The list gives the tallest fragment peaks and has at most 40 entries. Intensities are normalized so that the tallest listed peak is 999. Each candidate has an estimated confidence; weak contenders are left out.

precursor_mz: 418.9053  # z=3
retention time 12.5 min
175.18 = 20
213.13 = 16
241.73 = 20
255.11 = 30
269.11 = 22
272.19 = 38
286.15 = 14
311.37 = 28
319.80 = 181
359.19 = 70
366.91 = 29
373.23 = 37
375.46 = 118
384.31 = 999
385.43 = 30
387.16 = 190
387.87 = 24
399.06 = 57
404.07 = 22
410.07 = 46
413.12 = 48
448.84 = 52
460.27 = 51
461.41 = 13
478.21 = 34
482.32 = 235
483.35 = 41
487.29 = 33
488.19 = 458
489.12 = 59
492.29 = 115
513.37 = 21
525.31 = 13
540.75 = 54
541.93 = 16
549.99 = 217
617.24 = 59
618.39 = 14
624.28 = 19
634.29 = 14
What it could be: {"[TMT6plex]-EEERPLPR": 0.99}
PTMs: a TMT 6/10/11-plex tag on the N-terminus
Elemental formula: C51[13C]4H92N15[15N]O17
Calculated monoisotopic mass: 1253.6931 Da
Matched intensity: 77%
Peak assignments:
175.18	y1
272.19	y2
482.32	y4
319.80	y5^2+
384.31	y6^2+
448.84	y7^2+
359.19	b1
488.19	b2
617.24	b3
387.16	b4^2+
492.29	b6^2+
540.75	b7^2+
255.11	y2-NH3
375.46	y6-H2O^2+
460.27	a2
489.12	b2 isotope
618.39	b3 isotope

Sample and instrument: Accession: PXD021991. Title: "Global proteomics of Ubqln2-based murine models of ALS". The study's record names Homo sapiens and Mus musculus. Experimental condition: material: hippocampus; tmt channels: Ubqln2 knockout and wild type littermates mixed; method: TMT10-plex SPS-MS3, Orbitrap Fusion; fraction: 4. For digestion, trypsin was used. Fragment ions were generated by CID. The fragment scans are low resolution (about ±0.5 m/z).